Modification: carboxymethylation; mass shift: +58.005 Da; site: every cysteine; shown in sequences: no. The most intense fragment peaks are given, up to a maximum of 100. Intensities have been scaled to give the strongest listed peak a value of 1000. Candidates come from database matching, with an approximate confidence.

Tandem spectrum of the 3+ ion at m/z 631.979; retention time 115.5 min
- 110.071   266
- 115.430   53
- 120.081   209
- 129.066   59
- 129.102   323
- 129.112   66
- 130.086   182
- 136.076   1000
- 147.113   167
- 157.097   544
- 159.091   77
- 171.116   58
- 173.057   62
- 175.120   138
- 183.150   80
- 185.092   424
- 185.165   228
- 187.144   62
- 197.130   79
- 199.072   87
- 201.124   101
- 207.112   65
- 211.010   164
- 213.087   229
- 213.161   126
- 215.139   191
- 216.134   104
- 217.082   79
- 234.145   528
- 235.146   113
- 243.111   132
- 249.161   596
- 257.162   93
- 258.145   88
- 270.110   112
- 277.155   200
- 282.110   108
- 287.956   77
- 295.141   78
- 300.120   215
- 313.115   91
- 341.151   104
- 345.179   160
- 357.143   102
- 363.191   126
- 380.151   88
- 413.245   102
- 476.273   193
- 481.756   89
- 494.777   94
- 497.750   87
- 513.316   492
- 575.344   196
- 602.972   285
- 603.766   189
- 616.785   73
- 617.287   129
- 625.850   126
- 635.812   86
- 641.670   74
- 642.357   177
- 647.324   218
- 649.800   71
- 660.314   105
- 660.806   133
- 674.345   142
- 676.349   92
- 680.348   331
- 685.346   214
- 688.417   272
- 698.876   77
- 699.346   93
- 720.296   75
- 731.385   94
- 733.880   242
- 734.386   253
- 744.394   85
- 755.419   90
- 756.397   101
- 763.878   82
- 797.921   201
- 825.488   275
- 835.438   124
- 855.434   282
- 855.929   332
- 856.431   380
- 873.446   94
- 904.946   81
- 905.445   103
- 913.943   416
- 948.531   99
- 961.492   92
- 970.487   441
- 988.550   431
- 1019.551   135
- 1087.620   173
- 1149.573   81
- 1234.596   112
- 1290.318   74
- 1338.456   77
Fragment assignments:
* 147.113 = y1
* 234.145 = y2
* 363.191 = y3
* 476.273 = y4
* 575.344 = y5
* 688.417 = y6
* 825.488 = y7
* 413.245 = y7 2+
* 988.550 = y8
* 494.777 = y8 2+
* 1087.620 = y9
* 625.850 = y10 2+
* 733.880 = y12 2+
* 797.921 = y14 2+
* 855.434 = y15 2+
* 602.972 = y16 3+
* 185.092 = b2
* 300.120 = b3
* 357.143 = b4
* 603.766 = b11 2+
* 129.102 = y1-H2O
* 130.086 = y1-NH3
* 216.134 = y2-H2O
* 345.179 = y3-H2O
* 282.110 = b3-H2O
* 157.097 = a2
* 270.110 = int(PDG)
* 110.071 = imm(H)
* 136.076 = imm(Y)
* 734.386 = y12 2+ 13C
* 855.929 = y15 2+ 13C
* 856.431 = y15 2+ 13C2
Putative peptide: SPDGASEYVYHLVIESK
Estimated probability: 99%
PTMs: none | Theoretical neutral mass: 1892.9156 Da | Cleavages seen: 15 of 16 | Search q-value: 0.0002 | Precursor neutral mass: 1892.915 Da | Residues the ladder does not order: S6-E7

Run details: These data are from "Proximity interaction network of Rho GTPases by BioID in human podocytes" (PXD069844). Sampled organism(s): Homo sapiens. Sample conditions: material: immortalized podocytes, streptavidin pulldown; treatment: BioID bait Rac1; genotype: wild type. Protease: trypsin. The peptides were measured on Orbitrap Fusion.